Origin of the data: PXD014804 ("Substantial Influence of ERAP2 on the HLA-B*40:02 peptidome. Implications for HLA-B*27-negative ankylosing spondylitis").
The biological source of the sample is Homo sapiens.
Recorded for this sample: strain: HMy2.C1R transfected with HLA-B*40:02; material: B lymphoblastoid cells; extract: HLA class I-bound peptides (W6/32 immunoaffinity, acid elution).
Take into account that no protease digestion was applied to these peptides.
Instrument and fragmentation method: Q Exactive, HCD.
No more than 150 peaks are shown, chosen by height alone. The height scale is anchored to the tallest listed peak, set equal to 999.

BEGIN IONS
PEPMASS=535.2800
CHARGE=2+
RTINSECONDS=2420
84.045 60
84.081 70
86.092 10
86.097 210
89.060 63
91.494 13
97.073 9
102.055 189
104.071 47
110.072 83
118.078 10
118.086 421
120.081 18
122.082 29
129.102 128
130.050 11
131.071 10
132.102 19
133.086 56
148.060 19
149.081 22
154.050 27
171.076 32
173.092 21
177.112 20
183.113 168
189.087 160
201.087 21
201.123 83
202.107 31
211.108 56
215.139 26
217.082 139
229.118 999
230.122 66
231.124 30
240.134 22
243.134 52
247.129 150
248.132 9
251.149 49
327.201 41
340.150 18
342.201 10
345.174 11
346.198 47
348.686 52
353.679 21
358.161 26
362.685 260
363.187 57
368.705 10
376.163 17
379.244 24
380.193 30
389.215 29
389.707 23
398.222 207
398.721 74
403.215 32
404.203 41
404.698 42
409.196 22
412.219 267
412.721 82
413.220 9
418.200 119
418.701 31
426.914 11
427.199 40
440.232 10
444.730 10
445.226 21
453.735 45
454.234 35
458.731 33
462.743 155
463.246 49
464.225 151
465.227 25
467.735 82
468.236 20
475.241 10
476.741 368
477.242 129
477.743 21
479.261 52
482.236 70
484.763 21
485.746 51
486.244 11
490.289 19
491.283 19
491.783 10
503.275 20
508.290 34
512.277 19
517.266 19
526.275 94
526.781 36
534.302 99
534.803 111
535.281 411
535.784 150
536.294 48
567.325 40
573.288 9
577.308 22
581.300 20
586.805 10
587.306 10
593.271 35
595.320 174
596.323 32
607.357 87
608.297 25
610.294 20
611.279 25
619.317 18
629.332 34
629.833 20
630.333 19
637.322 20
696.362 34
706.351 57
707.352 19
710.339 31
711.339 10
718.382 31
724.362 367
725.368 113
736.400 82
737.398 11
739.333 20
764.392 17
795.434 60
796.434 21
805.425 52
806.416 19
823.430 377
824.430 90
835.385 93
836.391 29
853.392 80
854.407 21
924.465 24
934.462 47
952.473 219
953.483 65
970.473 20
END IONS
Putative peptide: SEKHIEVEV
Confidence in the match: high, 99%
Runners-up: none found
Mods: none
Formula: C46H76N12O17
Theoretical neutral mass: 1068.5451 Da
Mass error: +0.3 ppm
From protein: Nucleolar protein 11 (NOL11, Q9H8H0)
Protein positions: 409-417
Taxon: Homo sapiens
Neutral mass: 1068.545 Da
Annotated peaks: 84.045 (immonium E-H2O), 84.081 (immonium K-NH3), 86.097 (immonium L/I), 102.055 (immonium E), 110.072 (immonium H), 118.086 (y1), 189.087 (a2), 215.139 (internal IE-CO), 217.082 (b2), 229.118 (y2-H2O), 230.122 (y2-H2O isotope), 243.134 (internal IE), 247.129 (y2), 248.132 (y2 isotope), 251.149 (internal HI), 340.150 (internal EVE-H2O), 342.201 (internal IEV), 345.174 (b3), 346.198 (y3), 353.679 (b6-H2O++), 358.161 (internal EVE), 362.685 (b6++), 363.187 (b6++ isotope), 379.244 (internal KHI), 380.193 (internal HIE), 403.215 (b7-H2O++), 412.219 (b7++), 412.721 (b7++ isotope), 413.220 (b7++ 2nd isotope), 464.225 (b4-H2O), 465.227 (b4-H2O isotope), 467.735 (b8-H2O++), 468.236 (b8-H2O++ isotope), 475.241 (y4), 476.741 (b8++), 477.242 (b8++ isotope), 477.743 (b8++ 2nd isotope), 479.261 (internal HIEV), 482.236 (b4), 508.290 (internal EKHI), 526.275 (parent-H2O++), 526.781 (parent-H2O++ isotope), 535.281 (parent++), 535.784 (parent++ isotope), 567.325 (a5), 577.308 (b5-H2O), 595.320 (b5), 596.323 (b5 isotope), 706.351 (b6-H2O), 707.352 (b6-H2O isotope), 724.362 (b6), 725.368 (b6 isotope), 795.434 (a7), 796.434 (a7 isotope), 805.425 (b7-H2O), 823.430 (b7), 824.430 (b7 isotope), 934.462 (b8-H2O), 952.473 (b8), 953.483 (b8 isotope)